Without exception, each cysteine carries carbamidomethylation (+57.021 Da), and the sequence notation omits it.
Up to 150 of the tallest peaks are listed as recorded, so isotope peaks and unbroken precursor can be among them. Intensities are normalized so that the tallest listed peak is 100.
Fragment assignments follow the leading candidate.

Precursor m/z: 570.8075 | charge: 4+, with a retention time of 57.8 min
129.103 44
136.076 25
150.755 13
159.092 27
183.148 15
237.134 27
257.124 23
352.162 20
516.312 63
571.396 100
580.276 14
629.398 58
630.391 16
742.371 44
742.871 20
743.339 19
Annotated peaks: 516.312 (y5), 629.398 (y6 +L), 237.134 (b2 +VH), 352.162 (b3 +D), 580.276 (b5 +ID), 743.339 (b6 +Y), 742.371 (b12 2+), 129.103 (y1-H2O), 257.124 (GQA internal), 136.076 (immonium Y), 159.092 (immonium W), 742.871 (b12 2+ isotope)
Matches:
* VHDIDYTWLKPDPALGQAIK [0.90]
Molecular formula: C106H162N26O30
Intensity explained: 73%
Protein: Hydrolase, haloacid dehalogenase-like family (BruAb2_0966, Q576T7)
Residues whose order the peaks leave open: V1-H2, I4-D5, T7-D12, P13-A14, G16-K20

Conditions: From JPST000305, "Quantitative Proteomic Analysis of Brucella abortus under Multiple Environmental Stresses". Biological source: Brucella abortus. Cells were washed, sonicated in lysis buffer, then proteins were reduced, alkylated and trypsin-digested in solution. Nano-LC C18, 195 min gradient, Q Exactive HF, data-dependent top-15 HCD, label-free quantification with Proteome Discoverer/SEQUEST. Recorded for this sample: strain: 104-M; material: cells. Proteins were subjected to digestion with trypsin.